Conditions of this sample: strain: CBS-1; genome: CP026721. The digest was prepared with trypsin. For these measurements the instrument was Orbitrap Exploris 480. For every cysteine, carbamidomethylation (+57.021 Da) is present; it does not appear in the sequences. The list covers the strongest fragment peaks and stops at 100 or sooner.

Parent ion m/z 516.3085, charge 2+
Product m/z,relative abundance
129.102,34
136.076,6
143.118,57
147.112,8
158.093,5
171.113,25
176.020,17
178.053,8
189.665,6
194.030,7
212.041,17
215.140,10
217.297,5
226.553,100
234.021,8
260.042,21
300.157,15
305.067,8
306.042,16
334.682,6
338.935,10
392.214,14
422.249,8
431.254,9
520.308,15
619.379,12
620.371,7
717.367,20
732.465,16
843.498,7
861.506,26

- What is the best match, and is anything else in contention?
  GIEIVKGTSK
How sure: 99%

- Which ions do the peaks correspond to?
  {"129.102": "y1-H2O", "143.118": "a2", "147.112": "y1", "171.113": "b2", "300.157": "b3", "392.214": "y4", "422.249": "y8-H2O++", "431.254": "y8++", "520.308": "y5", "619.379": "y6", "732.465": "y7", "843.498": "y8-H2O", "861.506": "y8"}

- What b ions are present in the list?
  b2 and b3.

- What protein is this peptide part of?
  GLUG domain-containing protein (CBS1_07545, A0ABX5QT97), residues 298 to 307.

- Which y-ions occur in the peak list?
  y1, y4, y5, y6, y7 and y8.

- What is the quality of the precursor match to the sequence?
  The mass error is +0.2 ppm, as the calculated m/z is 516.3084.